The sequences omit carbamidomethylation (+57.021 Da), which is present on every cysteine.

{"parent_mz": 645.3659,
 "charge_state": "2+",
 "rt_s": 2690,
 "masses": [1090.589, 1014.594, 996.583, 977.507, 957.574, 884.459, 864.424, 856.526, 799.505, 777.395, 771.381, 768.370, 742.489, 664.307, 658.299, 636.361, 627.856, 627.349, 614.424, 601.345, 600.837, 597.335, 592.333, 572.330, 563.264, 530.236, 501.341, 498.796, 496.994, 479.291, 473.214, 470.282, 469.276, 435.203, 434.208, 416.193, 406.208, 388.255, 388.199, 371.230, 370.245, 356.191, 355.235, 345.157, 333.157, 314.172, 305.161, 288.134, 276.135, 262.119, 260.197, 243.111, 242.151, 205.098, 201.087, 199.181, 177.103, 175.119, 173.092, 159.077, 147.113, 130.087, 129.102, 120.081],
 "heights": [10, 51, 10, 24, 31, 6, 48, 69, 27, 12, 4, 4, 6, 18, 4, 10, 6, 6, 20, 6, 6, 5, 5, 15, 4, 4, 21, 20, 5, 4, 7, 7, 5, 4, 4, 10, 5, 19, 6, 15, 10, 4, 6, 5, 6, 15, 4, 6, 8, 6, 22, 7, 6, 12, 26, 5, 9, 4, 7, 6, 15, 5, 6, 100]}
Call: AGFGTGGQLLQLK
Assignment confidence: confident
Precursor mass error: +2.6 ppm | Intensity explained: 73% | Backbone bonds with an ion: 10 of 12 | Protein: Nucleoporin p58/p45 (NUP58, Q9BVL2) | Location: 576-588 | Protein's organism: Homo sapiens | Order not shown by the fragments: A1-F3
Identified fragments: F immonium (120.081); y1-H2O (129.102); y1-NH3 (130.087); y1 (147.113); internal GT (159.077); internal GF-CO (177.103); internal GF (205.098); internal QL (242.151); internal GGQ (243.111); y2 (260.197); internal GFG (262.119); b3 (276.135); a4 (305.161); b4 (333.157); internal QLL (355.235); internal GGQL (356.191); y3-H2O (370.245); y3-NH3 (371.230); y3 (388.255); a5 (406.208); b5-H2O (416.193); b5 (434.208); y9-H2O++ (470.282); b6-H2O (473.214); y9++ (479.291); y10-H2O++ (498.796); y4 (501.341); b7-H2O (530.236); y11-H2O++ (572.330); y12-H2O++ (600.837); y12-H2O++ M+1 (601.345); y5 (614.424); precursor-H2O++ (636.361); b8-H2O (658.299); y6 (742.489); b9-H2O (771.381); y7 (799.505); y8 (856.526); b10-H2O (884.459); y9 (957.574); y10-H2O (996.583); y10 (1014.594)

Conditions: The analysed material came from Homo sapiens. Precursor fragmentation: HCD.